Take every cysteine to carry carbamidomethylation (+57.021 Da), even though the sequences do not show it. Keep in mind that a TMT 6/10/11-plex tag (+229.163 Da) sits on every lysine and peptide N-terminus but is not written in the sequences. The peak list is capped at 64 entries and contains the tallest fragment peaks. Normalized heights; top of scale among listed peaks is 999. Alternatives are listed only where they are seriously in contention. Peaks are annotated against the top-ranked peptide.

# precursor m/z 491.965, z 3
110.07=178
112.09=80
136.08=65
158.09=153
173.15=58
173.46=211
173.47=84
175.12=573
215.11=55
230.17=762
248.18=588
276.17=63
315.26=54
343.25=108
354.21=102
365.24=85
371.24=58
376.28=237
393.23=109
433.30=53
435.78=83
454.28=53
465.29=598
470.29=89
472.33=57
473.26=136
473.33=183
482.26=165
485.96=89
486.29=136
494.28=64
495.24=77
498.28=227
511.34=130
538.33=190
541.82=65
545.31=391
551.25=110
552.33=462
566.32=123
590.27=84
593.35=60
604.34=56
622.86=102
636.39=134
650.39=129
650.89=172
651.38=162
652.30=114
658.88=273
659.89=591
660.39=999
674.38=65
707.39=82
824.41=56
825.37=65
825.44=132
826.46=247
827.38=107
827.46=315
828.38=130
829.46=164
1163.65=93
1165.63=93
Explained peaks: {"y1": 175.12, "y3": 371.24, "y6²⁺": 465.29, "y8²⁺": 566.32, "b1": 343.25, "b3": 545.31, "b6²⁺": 552.33, "b8²⁺": 650.39, "y1-NH3": 158.09, "y3-NH3": 354.21, "a1": 315.26, "p-H2O³⁺": 485.96, "p-NH3³⁺": 486.29, "imm(R-NH3)": 112.09, "whole tag": 230.17, "b8²⁺ M+1": 650.89}
Leading candidate: LSDSNKPVR (high)
Modifications: only the fixed ones | Monoisotopic mass: 1472.8717 Da | Share of listed intensity explained: 35% | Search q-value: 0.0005 | From protein: BAG domain-containing protein (CTHT_0068850, G0SH62) | Protein positions: 141-149 | Protein's organism: Chaetomium thermophilum | Observed mass: 1472.873 Da

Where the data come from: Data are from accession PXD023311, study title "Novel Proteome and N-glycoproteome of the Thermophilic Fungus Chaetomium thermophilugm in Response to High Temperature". The biological source of the sample is Thermochaetoides thermophila. Recorded for this sample: strain: CGMCC 3.17990; material: mycelium; medium: CCM medium; time: 3 days growth; temperature: 30, 50 and 55 °C mixed in one TMT set; fraction: 15. Enzyme: trypsin. Precursors were fragmented using HCD; instrument: Q Exactive Plus.